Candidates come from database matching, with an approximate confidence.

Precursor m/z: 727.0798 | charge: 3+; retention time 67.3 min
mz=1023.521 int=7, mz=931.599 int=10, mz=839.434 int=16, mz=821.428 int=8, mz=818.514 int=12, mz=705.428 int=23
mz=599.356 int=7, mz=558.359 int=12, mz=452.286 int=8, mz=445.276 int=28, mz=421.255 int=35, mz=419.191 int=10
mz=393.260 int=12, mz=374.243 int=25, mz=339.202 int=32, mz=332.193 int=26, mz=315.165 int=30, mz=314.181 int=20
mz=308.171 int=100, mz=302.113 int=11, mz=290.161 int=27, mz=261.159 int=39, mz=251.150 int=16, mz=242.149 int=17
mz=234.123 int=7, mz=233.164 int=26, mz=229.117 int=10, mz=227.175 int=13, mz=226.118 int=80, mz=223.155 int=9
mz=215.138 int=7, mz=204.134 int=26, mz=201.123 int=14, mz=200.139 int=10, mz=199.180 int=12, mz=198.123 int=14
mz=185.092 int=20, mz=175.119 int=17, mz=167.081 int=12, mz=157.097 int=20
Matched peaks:
308.17  b(3)
226.12  int. PQ
261.16  int. IF
421.26  b(4)
339.20  int. PQL
315.17  y(3)-NH3
445.28  y(4)
290.16  b(3)-H2O
233.16  int. IF-CO
204.13  y(2)
332.19  y(3)
374.24  int. LIF
705.43  y(6)
314.18  y(3)-H2O
157.10  int. PS-CO
185.09  int. PS
242.15  int. QL
251.15  int. LH
839.43  b(8)
198.12  int. PQ-CO
227.18  int. LI
393.26  a(4)
818.51  y(7)
167.08  int. PS-H2O
558.36  y(5)
199.18  int. LI-CO
931.60  y(8)
419.19  int. PSFS
223.16  int. LH-CO
821.43  b(8)-H2O
452.29  int. PQLI
1023.52  b(10)
599.36  int. PQLIF
Likeliest peptide: GLHLPSFSPSPQLIFIIQGK
P(correct): 0.99
Explained intensity: 91%
Termini: one end was not made by the enzyme

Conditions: Digestion protease: trypsin. Fragmentation technique: HCD.